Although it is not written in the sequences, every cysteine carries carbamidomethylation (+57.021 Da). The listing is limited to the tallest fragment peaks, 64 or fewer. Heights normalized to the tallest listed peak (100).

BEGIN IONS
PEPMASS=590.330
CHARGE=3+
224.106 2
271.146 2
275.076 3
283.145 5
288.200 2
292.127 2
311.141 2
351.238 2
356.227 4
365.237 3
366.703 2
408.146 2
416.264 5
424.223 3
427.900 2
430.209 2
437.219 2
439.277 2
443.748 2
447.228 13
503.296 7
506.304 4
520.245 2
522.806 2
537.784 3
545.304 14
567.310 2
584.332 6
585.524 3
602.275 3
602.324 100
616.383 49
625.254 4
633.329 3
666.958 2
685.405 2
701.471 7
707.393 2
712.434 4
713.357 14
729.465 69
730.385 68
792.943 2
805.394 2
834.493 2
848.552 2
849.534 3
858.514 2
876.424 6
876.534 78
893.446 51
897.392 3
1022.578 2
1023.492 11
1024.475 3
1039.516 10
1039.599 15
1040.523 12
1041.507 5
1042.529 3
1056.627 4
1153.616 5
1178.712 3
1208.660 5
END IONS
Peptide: KNIFIIFYQGEQLR
Conf.: confident, 99%
PTMs: none
Elemental formula: C84H129N21O21
Monoisotopic mass: 1767.9672 Da
Matched intensity: 84%
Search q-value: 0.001
Protein: V-type proton ATPase 116 kDa subunit a 4 (Atp6v0a4, Q920R6)
Observed mass: 1767.968 Da
Identified fragments: 283.15 [internal-FY-CO]; 288.20 [y2]; 292.13 [internal-YQ]; 311.14 [internal-FY]; 356.23 [b3]; 365.24 [b6^2+]; 416.26 [y3]; 424.22 [internal-IFY]; 447.23 [y7^2+]; 503.30 [b4]; 545.30 [y4]; 584.33 [b9^2+]; 602.32 [y5]; 616.38 [b5]; 701.47 [a6]; 712.43 [b6-NH3]; 713.36 [y6-NH3]; 729.47 [b6]; 730.39 [y6]; 858.51 [b7-H2O]; 876.42 [y7-NH3]; 876.53 [b7]; 893.45 [y7]; 1022.58 [b8-NH3]; 1023.49 [y8-NH3]; 1039.60 [b8]; 1040.52 [y8]

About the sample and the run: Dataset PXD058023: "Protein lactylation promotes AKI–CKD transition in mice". The sample under study is from Mus musculus. Conditions of this sample: material: kidney. The enzyme used for digestion was trypsin. Run on timsTOF Pro. Charge deconvolution was applied to those fragments whose charge was readable.